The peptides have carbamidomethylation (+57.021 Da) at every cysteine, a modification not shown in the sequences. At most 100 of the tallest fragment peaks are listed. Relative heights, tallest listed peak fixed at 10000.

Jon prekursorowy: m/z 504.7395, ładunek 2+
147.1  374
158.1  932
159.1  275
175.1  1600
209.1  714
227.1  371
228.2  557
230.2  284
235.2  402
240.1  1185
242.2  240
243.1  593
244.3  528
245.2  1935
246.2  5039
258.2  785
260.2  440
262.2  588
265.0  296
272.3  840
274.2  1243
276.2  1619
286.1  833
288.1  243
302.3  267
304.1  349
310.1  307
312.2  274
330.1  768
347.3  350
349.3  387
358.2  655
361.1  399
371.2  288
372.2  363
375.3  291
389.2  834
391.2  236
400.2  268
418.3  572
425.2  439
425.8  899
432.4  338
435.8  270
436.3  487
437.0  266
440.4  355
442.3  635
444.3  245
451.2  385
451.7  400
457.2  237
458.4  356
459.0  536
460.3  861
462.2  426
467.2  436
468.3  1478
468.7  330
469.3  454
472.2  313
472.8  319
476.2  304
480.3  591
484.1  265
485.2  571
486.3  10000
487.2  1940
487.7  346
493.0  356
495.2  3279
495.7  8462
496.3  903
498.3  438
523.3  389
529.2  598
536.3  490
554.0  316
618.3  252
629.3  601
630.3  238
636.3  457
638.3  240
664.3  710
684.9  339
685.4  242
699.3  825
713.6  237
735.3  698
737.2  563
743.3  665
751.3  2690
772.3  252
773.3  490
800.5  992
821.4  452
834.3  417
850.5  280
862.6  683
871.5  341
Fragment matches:
- y1-NH3, 158.1
- y1, 175.1
- a3, 230.2
- b3-H2O, 240.1
- b3, 258.2
- y2, 274.2
- y3-H2O, 371.2
- y3-NH3, 372.2
- y3, 389.2
- y7^2, 425.8
- precursor-H2O^2, 495.7
- y4, 536.3
- y5, 664.3
- b7, 735.3
- y6, 751.3
- b8, 834.3
- y7, 850.5
First choice: GTVSQM(ox)DVR
Probability: 99%
Mods: oxidation on M6; Calculated monoisotopic mass: 1007.4706 Da; Explained intensity: 27%; Cleavages seen: 7 of 8; Taxon: Prymnesium parvum; Order taken from the database: G1-T2

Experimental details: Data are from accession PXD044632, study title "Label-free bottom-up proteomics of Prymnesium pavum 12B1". The sample was prepared from Prymnesium parvum. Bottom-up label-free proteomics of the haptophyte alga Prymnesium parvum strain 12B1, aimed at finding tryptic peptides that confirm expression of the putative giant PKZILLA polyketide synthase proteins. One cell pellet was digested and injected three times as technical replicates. Sample conditions: strain: 12B1; material: lyophilized cell pellet; extract: tryptic peptides (urea/SDS lysate). The sample was digested using trypsin. Peptides were fragmented with CID and the spectra were recorded on Orbitrap Fusion. MS2 resolution: low (0.5 m/z tolerance).